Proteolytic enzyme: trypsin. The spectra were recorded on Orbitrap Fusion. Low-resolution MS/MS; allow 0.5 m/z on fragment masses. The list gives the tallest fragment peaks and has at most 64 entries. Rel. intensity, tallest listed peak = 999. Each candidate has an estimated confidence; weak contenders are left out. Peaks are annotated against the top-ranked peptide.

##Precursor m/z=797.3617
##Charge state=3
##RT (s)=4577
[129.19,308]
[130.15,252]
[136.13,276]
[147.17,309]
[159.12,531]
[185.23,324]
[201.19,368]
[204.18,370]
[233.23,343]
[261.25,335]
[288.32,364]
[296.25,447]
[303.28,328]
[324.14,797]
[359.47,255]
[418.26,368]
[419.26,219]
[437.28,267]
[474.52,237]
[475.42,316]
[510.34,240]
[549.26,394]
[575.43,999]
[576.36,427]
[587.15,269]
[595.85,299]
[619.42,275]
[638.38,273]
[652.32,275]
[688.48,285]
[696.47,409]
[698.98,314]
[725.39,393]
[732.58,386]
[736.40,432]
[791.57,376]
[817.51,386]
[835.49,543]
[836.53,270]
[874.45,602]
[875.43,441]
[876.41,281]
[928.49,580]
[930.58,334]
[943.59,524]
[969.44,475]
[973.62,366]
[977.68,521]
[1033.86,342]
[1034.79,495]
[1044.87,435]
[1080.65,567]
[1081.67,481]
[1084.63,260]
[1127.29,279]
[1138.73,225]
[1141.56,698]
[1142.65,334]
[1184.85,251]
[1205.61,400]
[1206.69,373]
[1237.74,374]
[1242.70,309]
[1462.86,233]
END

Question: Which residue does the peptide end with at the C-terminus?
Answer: Lysine [K].

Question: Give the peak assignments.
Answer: 147.17 y1 +K; 549.26 y4 +NC[+57.0215]Q; 696.47 y5 +F; 969.44 y7 +SW; 1084.63 y8 +D; 1141.56 y9 +G; 1242.70 y10 +T; 261.25 b2 +M[+15.9949]L; 736.40 b7; 835.49 b8 +V; 510.34 b10²⁺ +IA; 129.19 y1-H2O; 233.23 a2; 791.57 precursor-H2O³⁺; 159.12 W immonium; 836.53 b8 13C; 1142.65 y9 13C

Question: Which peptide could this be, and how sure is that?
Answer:
1. M[+15.9949]LSSETAVIAETGDSWFNC[+57.0215]QK, 0.99

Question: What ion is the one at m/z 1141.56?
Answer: The ion y9 accounts for m/z 1141.56: the last 9 residues (GDSWFNCQK), charge 1+.